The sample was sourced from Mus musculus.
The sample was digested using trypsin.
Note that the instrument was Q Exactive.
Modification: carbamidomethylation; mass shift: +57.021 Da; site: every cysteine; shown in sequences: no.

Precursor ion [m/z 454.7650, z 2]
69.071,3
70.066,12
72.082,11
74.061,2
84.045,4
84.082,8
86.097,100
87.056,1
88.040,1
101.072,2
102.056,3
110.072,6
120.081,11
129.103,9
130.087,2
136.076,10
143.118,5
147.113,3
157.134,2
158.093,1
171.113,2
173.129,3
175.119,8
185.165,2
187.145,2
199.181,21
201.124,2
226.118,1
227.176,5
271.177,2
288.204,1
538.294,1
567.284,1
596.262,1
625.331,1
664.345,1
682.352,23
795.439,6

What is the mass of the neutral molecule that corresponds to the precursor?
The m/z less the proton mass (1.00728), all multiplied by 2, is 907.515 Da.

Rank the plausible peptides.
ILGSSYLR
ID confidence: 0.99

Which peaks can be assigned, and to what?
86.097: imm L/I; 136.076: imm Y; 143.118: LG-CO internal; 158.093: y1-NH3; 171.113: LG internal; 175.119: y1; 199.181: a2; 227.176: b2; 271.177: y2-NH3; 288.204: y2; 538.294: y4; 625.331: y5; 664.345: y6-H2O; 682.352: y6; 795.439: y7